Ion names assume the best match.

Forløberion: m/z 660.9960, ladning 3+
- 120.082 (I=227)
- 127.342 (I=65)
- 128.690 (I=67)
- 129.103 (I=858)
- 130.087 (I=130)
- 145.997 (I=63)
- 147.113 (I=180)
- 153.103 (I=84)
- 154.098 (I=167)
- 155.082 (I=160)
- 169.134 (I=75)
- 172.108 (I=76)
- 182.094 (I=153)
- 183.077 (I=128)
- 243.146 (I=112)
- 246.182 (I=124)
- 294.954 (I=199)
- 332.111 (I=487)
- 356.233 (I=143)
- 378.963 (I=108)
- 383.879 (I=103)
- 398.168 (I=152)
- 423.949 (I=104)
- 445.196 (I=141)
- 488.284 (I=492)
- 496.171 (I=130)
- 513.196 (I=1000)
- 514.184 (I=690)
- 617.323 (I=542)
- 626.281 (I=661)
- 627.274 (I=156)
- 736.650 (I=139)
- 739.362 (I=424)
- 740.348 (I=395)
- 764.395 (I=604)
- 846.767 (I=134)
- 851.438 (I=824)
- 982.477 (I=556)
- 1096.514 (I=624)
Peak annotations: 120.082 Imm-F, 129.103 y1-H2O+, 130.087 y1-NH3+, 147.113 y1+, 172.108 a2+, 182.094 b2-H2O+, 183.077 b2-NH3+, 243.146 internal KN, 246.182 y2+, 332.111 internal TDD, 356.233 y3-H2O+, 398.168 b4-H2O+, 445.196 internal TDDI, 488.284 y4+, 513.196 b5-H2O+, 514.184 b5-NH3+, 617.323 y5+, 626.281 b6-H2O+, 739.362 b7-H2O+, 740.348 b7-NH3+, 764.395 y6+, 982.477 y8+, 1096.514 y9+
Matches:
1. QATDDIIKNMSFENQVK 99%
Molecular formula: C84H137N23O30S
Error: +2.0 ppm
Bonds covered: 7 of 16
Source protein: Intraflagellar transport protein 74 homolog (IFT74, Q96LB3)
Protein positions: 213-229
Species: Homo sapiens
Measured neutral mass: 1979.966 Da

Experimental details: Organism of origin: Homo sapiens. Peptides were produced with trypsin as the protease. Peptides were fragmented with HCD.